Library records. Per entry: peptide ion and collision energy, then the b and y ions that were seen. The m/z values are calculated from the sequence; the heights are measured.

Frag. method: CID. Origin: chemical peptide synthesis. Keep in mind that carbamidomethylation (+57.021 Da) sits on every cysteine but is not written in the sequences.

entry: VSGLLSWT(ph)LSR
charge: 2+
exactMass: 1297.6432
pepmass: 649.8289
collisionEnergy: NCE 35
mz_values: [187.11,244.13,262.15,357.21,371.67,375.24,415.18,470.30,471.73,528.27,556.25,557.33,600.29,742.33,743.41,829.36,924.42,942.44,1037.51,1055.53,1112.55,1124.54,1199.58]
intensity_values: [1,9,9,13,20,11,6,29,11,8,42,17,100,26,13,86,10,50,12,9,7,3,2]
label: ["b2+","b3+","y2+","b4+","y5++","y3+","y6++","b5+","y7++","y8++","y4+","b6+","y10++","y5+","b7+","y6+","b8+","y7+","b9+","y8+","y9+","b10+","y10+"]

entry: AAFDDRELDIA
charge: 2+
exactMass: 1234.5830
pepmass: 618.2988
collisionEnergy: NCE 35
mz_values: [203.14,318.17,405.18,517.23,520.20,547.26,560.29,573.77,582.78,676.30,805.35,831.42,918.43,946.45,1033.46,1093.52]
intensity_values: [2,2,1,35,1,7,43,100,2,1,3,2,13,3,41,2]
label: ["y2+","y3+","b4+","b9++","b5+","y9++","y5+","b10++","y10++","b6+","b7+","y7+","b8+","y8+","b9+","y9+"]

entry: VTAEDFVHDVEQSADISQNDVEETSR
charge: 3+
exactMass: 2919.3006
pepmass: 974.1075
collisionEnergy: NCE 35
mz_values: [363.20,401.20,492.24,539.24,582.76,621.28,639.30,685.81,696.82,720.35,729.33,732.33,762.37,764.85,775.85,822.36,835.38,878.90,899.43,904.40,922.42,949.42,953.93,1014.45,1043.47,1077.48,1079.98,1100.99,1113.52,1129.51,1150.52,1164.51,1215.04,1242.56,1260.56,1277.60,1279.56,1330.09,1370.62,1373.60,1392.62,1457.65,1528.69,1643.72,1756.80]
intensity_values: [4,1,7,1,2,15,3,5,1,10,5,1,1,5,12,40,8,25,2,3,9,20,2,1,8,11,3,4,5,2,19,43,11,6,100,5,11,4,4,4,7,2,1,1,4]
label: ["y3+","b4+","y4+","y9++","y10++","y5+","y11++","b12++","y12++","y6+","b13++","y13++","b7+","b14++","y14++","b15++","y7+","b16++","b8+","y16++","b17++","y8+","y17++","b9+","b19++","y9+","y19++","b20++","b10+","y20++","b21++","y10+","b22++","b11+","y22++","y11+","b23++","b24++","b12+","b25++","y12+","b13+","b14+","b15+","b16+"]

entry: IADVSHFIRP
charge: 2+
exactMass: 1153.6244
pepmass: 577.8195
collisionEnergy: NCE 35
mz_values: [185.13,272.17,300.16,335.20,378.71,385.26,385.70,399.22,428.25,442.24,485.76,486.26,520.29,521.28,532.32,623.31,669.38,756.42,770.38,855.48,883.47,970.51,1039.57,1041.55]
intensity_values: [2,9,12,5,4,8,2,7,12,5,26,12,100,15,29,6,16,28,7,5,8,11,1,1]
label: ["b2+","y2+","b3+","y5++","y6++","y3+","b7++","b4+","y7++","b8++","y8++","b5+","b9++","y9++","y4+","b6+","y5+","y6+","b7+","y7+","b8+","y8+","b9+","y9+"]

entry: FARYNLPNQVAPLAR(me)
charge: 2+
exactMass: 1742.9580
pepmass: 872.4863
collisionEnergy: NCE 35
mz_values: [373.26,375.21,470.31,538.28,541.35,546.83,552.78,602.32,637.84,640.41,652.32,686.36,742.90,763.43,765.40,768.47,778.42,798.95,882.52,976.50,979.57,1092.65,1104.56,1203.63,1206.70,1274.66,1369.76,1371.72,1484.80,1555.84]
intensity_values: [1,10,14,4,13,1,5,3,4,9,11,5,4,12,25,6,2,3,5,8,100,23,9,20,14,58,22,1,5,37]
label: ["y3+","b3+","y4+","b4+","y5+","y10++","b9++","b10++","b11++","y6+","b5+","b12++","b13++","y13++","b6+","y7+","b14++","y14++","y8+","b8+","y9+","y10+","b9+","b10+","y11+","b11+","y12+","b12+","b13+","b14+"]